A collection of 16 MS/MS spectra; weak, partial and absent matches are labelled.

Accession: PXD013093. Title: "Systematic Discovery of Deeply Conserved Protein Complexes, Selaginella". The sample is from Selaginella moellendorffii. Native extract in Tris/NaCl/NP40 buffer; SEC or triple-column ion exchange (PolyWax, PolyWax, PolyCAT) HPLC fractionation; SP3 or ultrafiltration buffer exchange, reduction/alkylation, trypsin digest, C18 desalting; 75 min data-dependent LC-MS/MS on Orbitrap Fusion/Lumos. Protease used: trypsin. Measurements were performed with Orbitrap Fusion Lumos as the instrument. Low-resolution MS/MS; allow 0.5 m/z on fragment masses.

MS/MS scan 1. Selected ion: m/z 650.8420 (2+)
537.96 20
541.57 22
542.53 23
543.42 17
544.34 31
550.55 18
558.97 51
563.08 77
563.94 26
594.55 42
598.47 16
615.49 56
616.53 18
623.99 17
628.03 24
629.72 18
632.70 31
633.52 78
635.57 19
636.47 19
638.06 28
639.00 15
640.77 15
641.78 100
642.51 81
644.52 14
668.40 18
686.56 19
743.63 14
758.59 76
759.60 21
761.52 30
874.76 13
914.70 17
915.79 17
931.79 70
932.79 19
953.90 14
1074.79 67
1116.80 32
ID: IAGQGLNEEELK
Match confidence: 60%
Peak labels: y6 (761.52) | y7 (874.76) | y8 (931.79) | y10 (1116.80) | y10^2 (558.97) | y11^2 (594.55) | y6-H2O (743.63) | y8-NH3 (914.70) | b7-H2O (636.47) | precursor-H2O^2 (641.78) | y8 isotope (932.79)

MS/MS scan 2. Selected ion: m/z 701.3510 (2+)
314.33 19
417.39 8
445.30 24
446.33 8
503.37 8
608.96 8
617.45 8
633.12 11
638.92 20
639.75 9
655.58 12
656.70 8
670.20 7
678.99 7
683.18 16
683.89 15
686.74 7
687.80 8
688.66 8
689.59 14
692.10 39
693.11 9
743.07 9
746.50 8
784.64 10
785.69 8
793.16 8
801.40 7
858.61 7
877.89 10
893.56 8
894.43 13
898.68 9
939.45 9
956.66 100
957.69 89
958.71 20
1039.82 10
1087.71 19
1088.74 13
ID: unidentified

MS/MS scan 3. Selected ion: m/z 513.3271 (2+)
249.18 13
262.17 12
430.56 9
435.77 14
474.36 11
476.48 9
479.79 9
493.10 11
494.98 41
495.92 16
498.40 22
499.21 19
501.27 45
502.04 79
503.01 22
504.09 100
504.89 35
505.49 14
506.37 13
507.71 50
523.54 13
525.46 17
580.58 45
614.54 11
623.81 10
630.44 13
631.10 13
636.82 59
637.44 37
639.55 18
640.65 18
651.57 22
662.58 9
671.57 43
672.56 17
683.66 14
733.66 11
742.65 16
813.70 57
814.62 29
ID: AVLQILVNR
Match confidence: 35%
Peak labels: y4 (501.27) | y5 (614.54) | y6 (742.65) | b5 (525.46) | precursor-H2O^2 (504.09)

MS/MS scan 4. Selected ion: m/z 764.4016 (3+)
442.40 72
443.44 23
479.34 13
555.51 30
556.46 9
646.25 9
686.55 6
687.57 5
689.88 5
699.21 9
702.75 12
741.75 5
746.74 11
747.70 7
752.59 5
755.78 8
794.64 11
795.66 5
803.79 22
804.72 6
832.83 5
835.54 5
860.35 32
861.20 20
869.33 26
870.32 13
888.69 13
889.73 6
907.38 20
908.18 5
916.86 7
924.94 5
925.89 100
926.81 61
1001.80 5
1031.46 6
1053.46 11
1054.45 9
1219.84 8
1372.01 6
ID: unidentified

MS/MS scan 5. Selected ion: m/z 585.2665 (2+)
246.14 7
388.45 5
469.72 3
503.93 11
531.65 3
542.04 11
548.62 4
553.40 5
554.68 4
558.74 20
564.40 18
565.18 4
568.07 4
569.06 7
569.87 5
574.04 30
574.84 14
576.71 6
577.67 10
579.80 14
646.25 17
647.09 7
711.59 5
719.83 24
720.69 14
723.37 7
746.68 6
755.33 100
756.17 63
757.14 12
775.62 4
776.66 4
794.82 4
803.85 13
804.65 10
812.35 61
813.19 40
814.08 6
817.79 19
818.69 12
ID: unidentified

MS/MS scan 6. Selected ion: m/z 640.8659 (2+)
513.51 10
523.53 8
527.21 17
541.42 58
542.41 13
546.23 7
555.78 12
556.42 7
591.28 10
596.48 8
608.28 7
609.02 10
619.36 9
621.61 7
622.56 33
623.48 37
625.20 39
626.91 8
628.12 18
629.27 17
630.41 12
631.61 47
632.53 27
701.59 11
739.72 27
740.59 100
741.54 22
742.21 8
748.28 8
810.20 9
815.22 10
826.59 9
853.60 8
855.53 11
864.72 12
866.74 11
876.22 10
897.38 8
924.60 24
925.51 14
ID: EVKASLVPYFK
Match confidence: 55%
Peak labels: y7 (853.60) | y8 (924.60) | precursor-H2O^2 (631.61) | y8 isotope (925.51)

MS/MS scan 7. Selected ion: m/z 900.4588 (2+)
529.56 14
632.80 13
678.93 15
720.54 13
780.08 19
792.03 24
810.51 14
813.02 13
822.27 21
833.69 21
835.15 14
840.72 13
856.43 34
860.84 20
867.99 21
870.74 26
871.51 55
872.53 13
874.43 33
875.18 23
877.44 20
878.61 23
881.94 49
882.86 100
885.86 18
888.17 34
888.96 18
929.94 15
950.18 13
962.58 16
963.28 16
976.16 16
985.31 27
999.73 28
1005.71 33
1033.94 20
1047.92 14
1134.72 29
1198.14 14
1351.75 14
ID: no confident match

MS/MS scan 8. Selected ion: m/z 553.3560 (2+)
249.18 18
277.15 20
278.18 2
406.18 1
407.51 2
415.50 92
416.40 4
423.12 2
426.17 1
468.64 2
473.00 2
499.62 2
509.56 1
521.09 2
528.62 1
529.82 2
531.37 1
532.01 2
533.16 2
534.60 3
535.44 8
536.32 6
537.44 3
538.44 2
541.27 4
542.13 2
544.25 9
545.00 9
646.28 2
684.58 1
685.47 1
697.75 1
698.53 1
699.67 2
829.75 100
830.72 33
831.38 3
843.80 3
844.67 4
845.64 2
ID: unidentified

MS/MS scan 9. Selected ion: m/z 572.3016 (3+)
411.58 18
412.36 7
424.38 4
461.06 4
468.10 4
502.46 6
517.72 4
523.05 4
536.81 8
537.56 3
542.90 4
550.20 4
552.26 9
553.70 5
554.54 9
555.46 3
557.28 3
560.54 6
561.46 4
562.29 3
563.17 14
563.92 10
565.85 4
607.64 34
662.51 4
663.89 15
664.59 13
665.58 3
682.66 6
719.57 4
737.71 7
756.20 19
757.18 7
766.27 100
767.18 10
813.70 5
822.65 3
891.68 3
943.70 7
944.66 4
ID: ALGFLPEEGHGVYVAR
Match confidence: 60%
Peak labels: y6 (664.59) | y12^2 (663.89) | y13^2 (737.71) | y14^2 (766.27) | y15^2 (822.65) | b5 (502.46) | y5 or y11^2 (607.64) | y6 isotope (665.58)

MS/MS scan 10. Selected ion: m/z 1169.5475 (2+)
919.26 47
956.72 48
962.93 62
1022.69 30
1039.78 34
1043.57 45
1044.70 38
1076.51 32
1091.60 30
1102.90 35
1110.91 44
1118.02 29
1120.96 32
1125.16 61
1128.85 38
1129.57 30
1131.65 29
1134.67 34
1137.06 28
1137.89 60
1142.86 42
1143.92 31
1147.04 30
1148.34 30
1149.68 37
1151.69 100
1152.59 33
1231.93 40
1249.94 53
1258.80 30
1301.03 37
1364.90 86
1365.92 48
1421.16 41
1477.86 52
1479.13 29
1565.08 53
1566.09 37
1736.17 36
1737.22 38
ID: unknown

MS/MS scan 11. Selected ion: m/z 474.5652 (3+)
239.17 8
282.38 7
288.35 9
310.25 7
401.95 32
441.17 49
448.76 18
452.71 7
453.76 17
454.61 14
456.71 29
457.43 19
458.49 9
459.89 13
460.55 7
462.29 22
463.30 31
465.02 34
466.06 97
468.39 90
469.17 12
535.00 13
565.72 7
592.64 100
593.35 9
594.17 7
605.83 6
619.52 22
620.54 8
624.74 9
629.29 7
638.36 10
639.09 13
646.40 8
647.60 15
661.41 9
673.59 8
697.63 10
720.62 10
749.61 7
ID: unknown

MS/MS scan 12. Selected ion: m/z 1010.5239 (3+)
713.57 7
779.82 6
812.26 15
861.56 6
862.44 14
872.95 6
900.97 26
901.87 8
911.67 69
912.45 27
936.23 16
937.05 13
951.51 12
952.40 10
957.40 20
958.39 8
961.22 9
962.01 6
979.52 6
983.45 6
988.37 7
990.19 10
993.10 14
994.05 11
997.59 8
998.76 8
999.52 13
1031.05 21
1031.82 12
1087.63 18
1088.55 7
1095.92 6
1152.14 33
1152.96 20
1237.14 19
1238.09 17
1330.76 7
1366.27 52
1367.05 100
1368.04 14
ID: EQNGEGIELFLGNAGTAM[Oxidation]RPLTAAVAVAGR
Match confidence: 25%
Peak labels: y16^2 (779.82) | y19^2 (900.97) | y20^2 (957.40) | y21^2 (1031.05) | y25^2 (1237.14)

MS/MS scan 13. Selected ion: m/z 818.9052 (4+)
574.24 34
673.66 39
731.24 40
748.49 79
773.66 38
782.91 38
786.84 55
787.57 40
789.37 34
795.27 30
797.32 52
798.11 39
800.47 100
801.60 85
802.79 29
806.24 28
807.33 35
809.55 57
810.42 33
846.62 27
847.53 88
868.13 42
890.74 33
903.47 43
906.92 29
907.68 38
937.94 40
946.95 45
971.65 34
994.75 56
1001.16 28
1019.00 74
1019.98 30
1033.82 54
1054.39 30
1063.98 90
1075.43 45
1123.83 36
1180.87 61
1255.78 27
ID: FESSHGLNM[Oxidation]KPTDNQSVM[Oxidation]GGKGKIQFFAGK
Match confidence: 55%
Peak labels: y10 (1123.83) | y11 (1180.87) | y17^2 (906.92) | y20^2 (1063.98) | b12^2 (673.66) | b13^2 (731.24) | y22-H2O^3 (795.27)

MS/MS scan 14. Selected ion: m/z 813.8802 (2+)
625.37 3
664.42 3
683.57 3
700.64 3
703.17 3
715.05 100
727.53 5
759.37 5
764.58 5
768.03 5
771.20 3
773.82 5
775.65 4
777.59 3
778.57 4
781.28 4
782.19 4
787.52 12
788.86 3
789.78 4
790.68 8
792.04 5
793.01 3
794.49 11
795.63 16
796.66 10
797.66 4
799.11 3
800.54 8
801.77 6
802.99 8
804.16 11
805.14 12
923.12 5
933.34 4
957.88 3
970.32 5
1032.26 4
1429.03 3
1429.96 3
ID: no reliable match

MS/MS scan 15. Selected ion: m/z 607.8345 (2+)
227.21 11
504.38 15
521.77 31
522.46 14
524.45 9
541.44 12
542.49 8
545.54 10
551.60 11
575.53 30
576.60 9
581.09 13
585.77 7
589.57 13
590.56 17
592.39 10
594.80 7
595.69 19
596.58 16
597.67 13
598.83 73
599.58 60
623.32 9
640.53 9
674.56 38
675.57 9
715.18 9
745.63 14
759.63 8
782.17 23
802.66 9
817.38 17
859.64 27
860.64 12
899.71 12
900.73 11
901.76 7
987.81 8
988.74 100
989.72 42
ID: NLQRAGWLEK
Match confidence: 25%
Peak labels: y4 (575.53) | y7 (859.64) | b6 (640.53) | b6-NH3 (623.32) | precursor-H2O^2 (598.83) | y4 isotope (576.60) | y7 isotope (860.64)

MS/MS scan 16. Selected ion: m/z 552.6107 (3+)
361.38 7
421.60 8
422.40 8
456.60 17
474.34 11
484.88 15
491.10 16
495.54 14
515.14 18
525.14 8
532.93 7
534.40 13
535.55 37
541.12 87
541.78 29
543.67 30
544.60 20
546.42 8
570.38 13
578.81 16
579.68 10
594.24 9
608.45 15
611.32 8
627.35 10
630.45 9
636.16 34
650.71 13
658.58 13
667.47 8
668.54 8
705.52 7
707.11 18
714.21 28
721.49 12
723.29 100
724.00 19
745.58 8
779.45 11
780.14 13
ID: SKHDGYGPFFYLPK
Match confidence: 45%
Peak labels: y5 (667.47) | y7^2 (456.60) | y8^2 (484.88) | b5 (525.14) | b8^2 (421.60) | b9^2 (495.54) | b12^2 (707.11)